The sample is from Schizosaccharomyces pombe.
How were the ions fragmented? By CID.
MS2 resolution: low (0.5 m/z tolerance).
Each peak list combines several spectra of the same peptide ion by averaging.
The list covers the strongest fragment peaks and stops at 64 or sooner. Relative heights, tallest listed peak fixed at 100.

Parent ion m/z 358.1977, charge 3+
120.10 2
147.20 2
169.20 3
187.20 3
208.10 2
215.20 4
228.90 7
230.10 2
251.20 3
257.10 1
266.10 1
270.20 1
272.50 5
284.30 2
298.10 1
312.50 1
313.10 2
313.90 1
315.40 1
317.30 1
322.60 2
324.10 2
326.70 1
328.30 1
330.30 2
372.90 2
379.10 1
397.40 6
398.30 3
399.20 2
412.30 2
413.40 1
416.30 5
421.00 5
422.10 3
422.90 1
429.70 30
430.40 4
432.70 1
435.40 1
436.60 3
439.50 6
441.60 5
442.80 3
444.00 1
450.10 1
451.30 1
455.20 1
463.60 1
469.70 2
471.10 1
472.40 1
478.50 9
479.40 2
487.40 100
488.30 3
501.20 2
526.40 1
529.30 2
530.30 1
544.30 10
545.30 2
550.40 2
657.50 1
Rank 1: VDNSLFLHK
Confidence in the match: 0.99
PTMs: none | Formula: C49H77N13O14 | Calculated mass: 1071.5713 Da | Explained intensity: 60% | Bond coverage: 5 of 8 | Source protein: SAGA complex subunit Hfi1 (hfi1, O94301) | Residues: 108-116 | Taxon: Schizosaccharomyces pombe | Order not fixed by the main ion series: N3-S4, L7-K9
Peaks accounted for: y8^2 at 487.40; y7^2 at 429.70; y4 at 544.30; y8-H2O^2 at 478.50; y3 at 397.40; b4 at 416.30; b2 at 215.20; a2 at 187.20; y4 isotope at 545.30; b5 at 529.30